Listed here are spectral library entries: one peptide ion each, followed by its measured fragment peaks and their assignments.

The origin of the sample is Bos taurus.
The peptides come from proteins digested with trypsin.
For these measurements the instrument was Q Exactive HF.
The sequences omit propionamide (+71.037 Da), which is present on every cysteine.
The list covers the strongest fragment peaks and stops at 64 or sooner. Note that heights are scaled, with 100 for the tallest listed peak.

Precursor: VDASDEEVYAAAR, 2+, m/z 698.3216
110.071 13
129.101 20
159.076 12 int. AS
169.097 16
175.119 34 y(1)
187.108 31 a(2)
199.072 22
212.955 22
212.975 21
215.103 100 b(2)
286.140 28 b(3)
298.141 20
303.560 12
317.192 19 y(3)
374.111 15
388.230 33 y(4)
551.295 64 y(5)
564.704 13
650.361 71 y(6)
774.372 22
779.404 67 y(7)
780.397 18
806.413 17
838.907 18
856.931 29
888.920 18
908.444 45 y(8)
1023.482 71 y(9)
1110.508 58 y(10)
1181.548 37 y(11)
1182.527 16
1296.575 24 y(12)
Conf.: confident, 99%

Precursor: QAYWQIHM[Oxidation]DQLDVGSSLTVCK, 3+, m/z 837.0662
172.109 31 a(2)
182.092 13 b(2)-H2O
200.103 31 b(2)
201.781 12
246.155 14
250.801 13
252.699 12
303.565 33
321.158 65 y(2)
343.564 14
363.164 28 b(3)
420.228 17 y(3)
521.271 18 y(4)
611.298 19
634.362 14 y(5)
659.295 17 b(10)(2+)
660.284 15 b(5)-NH3
717.811 15
724.392 18
756.298 20
764.335 27 b(12)-H2O(2+)
773.356 29 b(12)(2+)
808.417 22 y(7)
825.415 16
828.388 16
831.064 19 p-H2O(3+)
865.448 100 y(8)
906.452 46
964.510 34 y(9)
1079.537 39 y(10)
1080.511 25
1684.685 16
Conf.: confident, 99%

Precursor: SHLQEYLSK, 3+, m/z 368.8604
84.045 22 imm. E-H2O
84.081 24 imm. K-NH3
86.097 100 imm. L/I
87.055 6
92.846 4
101.071 6 imm. Q
101.108 4 imm. K
102.055 20 imm. E
110.071 26 imm. H
116.424 3
117.824 3
120.081 27
129.102 31 y(1)-H2O
130.086 17 y(1)-NH3
136.075 54 imm. Y
137.487 3
143.081 4
143.118 14
143.825 3
147.113 28 y(1)
153.583 3
157.133 6
157.844 3
171.112 6
173.128 9 int. LS-CO
175.119 17
183.149 5
199.179 4
201.122 4 int. LS
215.139 5
216.134 5 y(2)-H2O
225.098 21 b(2)
227.149 7
233.164 9
234.144 31 y(2)
247.108 4
251.150 7 int. HL
254.122 4
256.164 4
260.196 6
303.573 5
310.117 6
312.178 11
332.929 3
338.182 14 b(3)
347.228 23 y(3)
348.162 6
355.207 6
393.228 5
465.170 4
466.239 12 b(4)
467.235 4
475.287 7
478.274 5
510.292 6 y(4)
556.792 3
595.280 8 b(5)
Conf.: confident, 99%

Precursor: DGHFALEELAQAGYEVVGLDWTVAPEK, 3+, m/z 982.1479
211.144 9
221.093 13 int. GY
227.103 15 int. PE
227.176 11
228.134 10
229.119 11 int. EV
233.165 10
242.150 8
243.134 11 int. LE
257.123 8 int. QAG
258.147 9 y(2)-H2O
288.203 9
293.112 14 int. YE
303.578 14
350.134 16 int. GYE
373.209 94 y(3)
421.169 9 int. AGYE
444.246 61 y(4)
472.250 34
506.742 8 b(9)(2+)
528.213 13 b(5)
542.257 15 b(10)(2+)
543.310 14 y(5)
571.318 7
573.273 8
606.290 9 b(11)(2+)
641.305 13 b(6)
641.807 18 b(12)(2+)
644.367 12 y(6)
670.316 14 b(13)(2+)
718.390 11
751.846 8 b(14)(2+)
770.346 22 b(7)
816.373 15 b(15)(2+)
830.438 21 y(7)
878.434 11
880.427 9
899.383 44 b(8)
916.532 12
917.505 7
937.476 8
945.472 30 y(8)
972.493 10
991.512 8
1012.479 44 b(9)
1058.558 22 y(9)
1059.523 9
1071.510 9
1083.510 36 b(10)
1095.527 8
1115.575 100 y(10)
1117.569 10
1186.598 8
1211.568 29 b(11)
1214.638 46 y(11)
1282.600 23 b(12)
1290.635 8
1298.617 8
1313.694 18 y(12)
1339.627 24 b(13)
1442.729 14 y(13)
1631.771 9
1662.808 11 y(15)
1730.773 9 b(16)
Conf.: confident, 99%